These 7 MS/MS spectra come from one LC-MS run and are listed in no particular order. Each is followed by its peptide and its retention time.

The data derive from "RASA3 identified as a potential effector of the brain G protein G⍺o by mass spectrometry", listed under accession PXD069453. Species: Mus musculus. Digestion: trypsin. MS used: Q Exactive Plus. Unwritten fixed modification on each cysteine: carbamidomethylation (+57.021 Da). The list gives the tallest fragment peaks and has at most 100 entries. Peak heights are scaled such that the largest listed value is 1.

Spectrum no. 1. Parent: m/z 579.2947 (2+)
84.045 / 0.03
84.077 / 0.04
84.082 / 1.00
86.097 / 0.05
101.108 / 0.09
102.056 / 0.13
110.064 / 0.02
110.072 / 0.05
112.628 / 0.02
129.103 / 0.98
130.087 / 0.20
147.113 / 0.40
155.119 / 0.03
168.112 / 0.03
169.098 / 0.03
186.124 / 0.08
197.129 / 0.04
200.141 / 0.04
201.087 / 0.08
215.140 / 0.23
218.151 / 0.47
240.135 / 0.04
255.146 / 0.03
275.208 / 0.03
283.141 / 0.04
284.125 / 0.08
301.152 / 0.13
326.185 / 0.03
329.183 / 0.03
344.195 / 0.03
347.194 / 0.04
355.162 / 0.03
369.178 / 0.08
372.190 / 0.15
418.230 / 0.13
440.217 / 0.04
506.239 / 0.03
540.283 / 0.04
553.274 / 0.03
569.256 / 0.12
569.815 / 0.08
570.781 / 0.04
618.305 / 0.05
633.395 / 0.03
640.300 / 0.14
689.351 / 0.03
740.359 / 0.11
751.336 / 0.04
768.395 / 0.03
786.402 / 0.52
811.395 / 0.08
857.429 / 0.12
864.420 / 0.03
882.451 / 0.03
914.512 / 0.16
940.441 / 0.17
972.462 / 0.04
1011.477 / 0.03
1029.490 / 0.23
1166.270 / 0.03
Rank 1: KGDAPAAEAEAK - high
Peak labels: 147.11 (y1), 218.15 (y2), 347.19 (y3), 418.23 (y4), 618.31 (y6), 689.35 (y7), 786.40 (y8), 857.43 (y9), 972.46 (y10), 1029.49 (y11), 186.12 (b2), 301.15 (b3), 372.19 (b4), 540.28 (b6), 740.36 (b8), 811.40 (b9), 940.44 (b10), 1011.48 (b11), 506.24 (b11++), 129.10 (y1-H2O), 130.09 (y1-NH3), 200.14 (y2-H2O), 329.18 (y3-H2O), 768.40 (y8-H2O), 168.11 (b2-H2O), 169.10 (b2-NH3), 283.14 (b3-H2O), 284.13 (b3-NH3), 355.16 (b4-NH3), 101.11 (a1), 344.20 (a4), 570.78 (prec-NH3++), 201.09 (internal AE), 240.14 (internal APA), 369.18 (internal PAAE), 440.22 (internal PAAEA), 569.26 (internal PAAEAE), 84.05 (immonium E-H2O), 84.08 (immonium K-NH3), 102.06 (immonium E)
Retention time: 22.4 min

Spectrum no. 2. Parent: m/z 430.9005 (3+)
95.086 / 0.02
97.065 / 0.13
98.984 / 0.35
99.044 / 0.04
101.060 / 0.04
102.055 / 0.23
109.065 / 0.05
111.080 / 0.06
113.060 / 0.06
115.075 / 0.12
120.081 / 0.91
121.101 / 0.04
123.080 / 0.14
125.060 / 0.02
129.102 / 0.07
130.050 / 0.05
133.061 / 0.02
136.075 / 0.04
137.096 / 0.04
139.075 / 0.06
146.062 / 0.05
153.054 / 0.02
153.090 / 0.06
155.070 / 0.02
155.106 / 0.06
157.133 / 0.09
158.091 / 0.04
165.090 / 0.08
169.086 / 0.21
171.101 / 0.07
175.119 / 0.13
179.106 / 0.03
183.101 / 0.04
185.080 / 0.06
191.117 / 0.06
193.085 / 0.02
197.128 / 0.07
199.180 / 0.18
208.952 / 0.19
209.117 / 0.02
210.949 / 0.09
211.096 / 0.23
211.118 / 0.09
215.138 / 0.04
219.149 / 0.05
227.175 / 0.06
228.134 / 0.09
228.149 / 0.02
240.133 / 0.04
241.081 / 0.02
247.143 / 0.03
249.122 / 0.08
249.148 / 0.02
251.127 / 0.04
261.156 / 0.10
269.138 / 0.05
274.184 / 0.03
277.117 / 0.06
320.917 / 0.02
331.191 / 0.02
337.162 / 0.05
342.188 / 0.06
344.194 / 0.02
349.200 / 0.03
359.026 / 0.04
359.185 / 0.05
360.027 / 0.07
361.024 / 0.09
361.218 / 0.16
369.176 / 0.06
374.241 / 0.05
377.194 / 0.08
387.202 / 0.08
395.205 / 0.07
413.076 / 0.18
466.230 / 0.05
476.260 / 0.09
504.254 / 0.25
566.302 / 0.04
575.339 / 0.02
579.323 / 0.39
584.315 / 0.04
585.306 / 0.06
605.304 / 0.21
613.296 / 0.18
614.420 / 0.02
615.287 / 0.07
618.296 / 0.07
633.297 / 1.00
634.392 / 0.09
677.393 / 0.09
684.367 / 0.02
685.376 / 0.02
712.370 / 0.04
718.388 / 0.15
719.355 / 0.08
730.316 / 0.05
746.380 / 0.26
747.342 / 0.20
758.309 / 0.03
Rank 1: [Gln->pyro-Glu]-QKEPFVFASVR - high
Peak labels: 175.12 (y1), 274.18 (y2), 361.22 (y3), 579.32 (y5), 240.13 (b2), 369.18 (b3), 466.23 (b4), 613.30 (b5), 712.37 (b6), 158.09 (y1-NH3), 344.19 (y3-NH3), 331.19 (y6-NH3++), 684.37 (a6), 102.06 (immonium E), 120.08 (immonium F)
Retention time: 115.8 min

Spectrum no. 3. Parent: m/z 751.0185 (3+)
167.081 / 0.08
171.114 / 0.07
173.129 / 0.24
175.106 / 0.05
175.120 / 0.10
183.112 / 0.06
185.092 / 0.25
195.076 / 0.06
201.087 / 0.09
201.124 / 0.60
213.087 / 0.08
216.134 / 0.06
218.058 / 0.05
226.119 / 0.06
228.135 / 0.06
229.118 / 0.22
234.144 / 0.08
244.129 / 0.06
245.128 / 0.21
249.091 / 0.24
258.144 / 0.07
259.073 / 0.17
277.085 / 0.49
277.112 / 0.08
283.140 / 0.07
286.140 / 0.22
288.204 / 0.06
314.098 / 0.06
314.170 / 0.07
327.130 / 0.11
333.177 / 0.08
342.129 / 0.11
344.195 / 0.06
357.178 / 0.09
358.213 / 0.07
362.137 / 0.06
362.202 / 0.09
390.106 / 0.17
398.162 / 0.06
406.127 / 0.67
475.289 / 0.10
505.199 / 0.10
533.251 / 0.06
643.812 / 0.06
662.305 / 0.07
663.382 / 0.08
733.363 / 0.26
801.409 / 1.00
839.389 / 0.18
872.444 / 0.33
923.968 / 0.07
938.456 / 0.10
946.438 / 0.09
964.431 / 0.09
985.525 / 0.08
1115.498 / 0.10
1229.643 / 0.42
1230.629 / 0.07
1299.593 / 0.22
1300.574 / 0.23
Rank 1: M[Oxidation]EEVCGGDKPFLAPNDLQSK - high
Peak labels: 234.14 (y2), 362.20 (y3), 475.29 (y4), 801.41 (y7), 872.44 (y8), 985.53 (y9), 1229.64 (y11), 277.09 (b2), 406.13 (b3), 505.20 (b4), 216.13 (y2-H2O), 344.20 (y3-H2O), 213.09 (b2-CH4SO), 259.07 (b2-H2O), 342.13 (b3-CH4SO), 249.09 (a2), 201.12 (internal EV-CO), 218.06 (internal CG), 229.12 (internal EV), 244.13 (internal DK), 245.13 (internal PF), 283.14 (internal APN), 327.13 (internal PND), 357.18 (internal DLQ), 358.21 (internal PFL), 390.11 (internal CGGD)
Retention time: 88.5 min

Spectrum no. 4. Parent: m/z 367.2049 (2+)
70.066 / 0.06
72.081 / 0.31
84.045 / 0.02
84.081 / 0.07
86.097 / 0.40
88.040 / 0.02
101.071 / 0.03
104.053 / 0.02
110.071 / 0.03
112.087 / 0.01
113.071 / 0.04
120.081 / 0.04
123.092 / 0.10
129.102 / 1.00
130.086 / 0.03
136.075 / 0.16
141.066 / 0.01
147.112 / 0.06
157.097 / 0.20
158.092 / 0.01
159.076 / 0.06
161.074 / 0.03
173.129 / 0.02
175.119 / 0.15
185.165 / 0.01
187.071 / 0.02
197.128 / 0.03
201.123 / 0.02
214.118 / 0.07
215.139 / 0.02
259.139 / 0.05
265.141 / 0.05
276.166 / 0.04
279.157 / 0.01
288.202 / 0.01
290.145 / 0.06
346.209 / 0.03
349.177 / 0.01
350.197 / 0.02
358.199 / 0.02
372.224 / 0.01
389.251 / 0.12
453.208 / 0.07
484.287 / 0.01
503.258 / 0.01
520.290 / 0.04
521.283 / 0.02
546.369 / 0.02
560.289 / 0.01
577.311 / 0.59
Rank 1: GVGMLTR - high
Peak labels: 175.12 (y1), 276.17 (y2), 389.25 (y3), 520.29 (y4), 577.31 (y5), 157.10 (b2), 214.12 (b3), 158.09 (y1-NH3), 259.14 (y2-NH3), 372.22 (y3-NH3), 560.29 (y5-NH3), 129.10 (a2), 358.20 (prec-H2O++), 197.13 (internal LT-H2O), 215.14 (internal LT), 72.08 (immonium V), 86.10 (immonium L/I), 104.05 (immonium M), 112.09 (immonium R-NH3)
Retention time: 52.7 min

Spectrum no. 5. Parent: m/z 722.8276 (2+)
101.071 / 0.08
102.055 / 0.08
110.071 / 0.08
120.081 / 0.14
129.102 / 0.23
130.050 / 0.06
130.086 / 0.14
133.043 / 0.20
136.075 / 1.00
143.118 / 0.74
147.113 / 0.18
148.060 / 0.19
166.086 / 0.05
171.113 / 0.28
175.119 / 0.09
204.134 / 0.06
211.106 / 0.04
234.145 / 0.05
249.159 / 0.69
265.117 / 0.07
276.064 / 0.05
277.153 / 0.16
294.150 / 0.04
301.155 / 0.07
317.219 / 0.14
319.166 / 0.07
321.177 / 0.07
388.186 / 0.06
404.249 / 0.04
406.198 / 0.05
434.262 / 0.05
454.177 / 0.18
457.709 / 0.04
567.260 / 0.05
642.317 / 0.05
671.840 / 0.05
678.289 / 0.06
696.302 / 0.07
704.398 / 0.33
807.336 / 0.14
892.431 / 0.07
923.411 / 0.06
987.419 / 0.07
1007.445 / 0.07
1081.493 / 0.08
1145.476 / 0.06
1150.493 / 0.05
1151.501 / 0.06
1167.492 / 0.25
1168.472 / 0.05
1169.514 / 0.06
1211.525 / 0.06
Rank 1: GIEGTYQELCM[Oxidation]K - high
Peak labels: 147.11 (y1), 294.15 (y2), 454.18 (y3), 567.26 (y4), 696.30 (y5), 987.42 (y7), 1145.48 (y9), 171.11 (b2), 1151.50 (b10), 129.10 (y1-H2O), 130.09 (y1-NH3), 678.29 (y5-H2O), 807.34 (y6-NH3), 1081.49 (y9-CH4SO), 143.12 (a2), 265.12 (internal TY), 101.07 (immonium Q), 102.06 (immonium E), 133.04 (immonium C(cam)), 136.08 (immonium Y)
Retention time: 78.4 min

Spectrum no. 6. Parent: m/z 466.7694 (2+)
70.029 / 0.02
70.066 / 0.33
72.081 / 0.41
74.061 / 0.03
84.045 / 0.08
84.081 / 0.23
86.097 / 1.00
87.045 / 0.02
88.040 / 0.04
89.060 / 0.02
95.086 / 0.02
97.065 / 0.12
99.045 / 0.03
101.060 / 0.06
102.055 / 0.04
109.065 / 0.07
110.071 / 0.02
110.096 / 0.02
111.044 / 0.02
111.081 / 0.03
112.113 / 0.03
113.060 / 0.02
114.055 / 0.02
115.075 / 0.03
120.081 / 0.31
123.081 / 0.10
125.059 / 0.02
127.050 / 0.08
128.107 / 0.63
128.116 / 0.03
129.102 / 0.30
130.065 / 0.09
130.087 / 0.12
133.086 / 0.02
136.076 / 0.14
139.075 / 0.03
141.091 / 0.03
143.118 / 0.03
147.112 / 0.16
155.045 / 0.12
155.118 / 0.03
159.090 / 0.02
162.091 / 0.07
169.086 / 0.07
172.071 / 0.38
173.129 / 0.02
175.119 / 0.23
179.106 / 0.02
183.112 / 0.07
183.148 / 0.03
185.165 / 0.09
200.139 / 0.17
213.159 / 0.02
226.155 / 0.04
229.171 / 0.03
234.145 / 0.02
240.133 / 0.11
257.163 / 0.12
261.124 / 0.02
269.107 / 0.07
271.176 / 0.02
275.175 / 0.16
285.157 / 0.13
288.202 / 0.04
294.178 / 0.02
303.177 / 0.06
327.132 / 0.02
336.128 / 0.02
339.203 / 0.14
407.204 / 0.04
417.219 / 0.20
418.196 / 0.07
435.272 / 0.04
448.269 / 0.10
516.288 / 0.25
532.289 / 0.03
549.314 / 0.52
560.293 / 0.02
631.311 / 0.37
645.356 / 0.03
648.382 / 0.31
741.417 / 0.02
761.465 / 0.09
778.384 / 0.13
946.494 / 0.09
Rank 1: GNLVNFLR - high
Peak labels: 175.12 (y1), 288.20 (y2), 435.27 (y3), 549.31 (y4), 648.38 (y5), 761.47 (y6), 172.07 (b2), 285.16 (b3), 271.18 (y2-NH3), 532.29 (y4-NH3), 155.05 (b2-NH3), 257.16 (a3), 72.08 (immonium V), 86.10 (immonium L/I), 120.08 (immonium F)
Retention time: 113.0 min

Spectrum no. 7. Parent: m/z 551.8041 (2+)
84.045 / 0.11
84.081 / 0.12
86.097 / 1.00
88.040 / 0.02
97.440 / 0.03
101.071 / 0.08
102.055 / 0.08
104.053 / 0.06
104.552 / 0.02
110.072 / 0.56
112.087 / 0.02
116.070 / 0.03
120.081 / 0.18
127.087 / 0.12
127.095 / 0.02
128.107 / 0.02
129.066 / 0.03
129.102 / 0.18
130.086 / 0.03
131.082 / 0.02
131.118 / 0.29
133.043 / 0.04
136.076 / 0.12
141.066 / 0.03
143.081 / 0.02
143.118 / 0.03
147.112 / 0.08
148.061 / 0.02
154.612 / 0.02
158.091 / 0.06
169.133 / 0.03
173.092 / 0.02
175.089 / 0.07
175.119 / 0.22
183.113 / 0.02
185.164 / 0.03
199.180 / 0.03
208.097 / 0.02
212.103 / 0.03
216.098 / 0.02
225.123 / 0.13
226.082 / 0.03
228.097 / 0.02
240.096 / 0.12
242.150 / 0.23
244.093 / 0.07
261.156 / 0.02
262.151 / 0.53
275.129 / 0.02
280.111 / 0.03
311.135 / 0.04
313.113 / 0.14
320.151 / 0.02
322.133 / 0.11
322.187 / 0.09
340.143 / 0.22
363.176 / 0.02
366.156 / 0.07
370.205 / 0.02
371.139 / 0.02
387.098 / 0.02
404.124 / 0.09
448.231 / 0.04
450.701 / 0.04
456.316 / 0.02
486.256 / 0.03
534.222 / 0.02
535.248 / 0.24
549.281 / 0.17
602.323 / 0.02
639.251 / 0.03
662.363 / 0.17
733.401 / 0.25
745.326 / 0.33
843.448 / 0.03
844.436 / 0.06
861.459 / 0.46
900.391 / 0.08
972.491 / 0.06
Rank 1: LQQALTCLR - high
Peak labels: 175.12 (y1), 448.23 (y3), 549.28 (y4), 662.36 (y5), 733.40 (y6), 861.46 (y7), 242.15 (b2), 370.21 (b3), 158.09 (y1-NH3), 843.45 (y7-H2O), 844.44 (y7-NH3), 972.49 (y8-NH3), 486.26 (y8-H2O++), 225.12 (b2-NH3), 84.05 (immonium Q-NH3), 86.10 (immonium L/I), 101.07 (immonium Q), 112.09 (immonium R-NH3), 133.04 (immonium C(cam))
Retention time: 72.1 min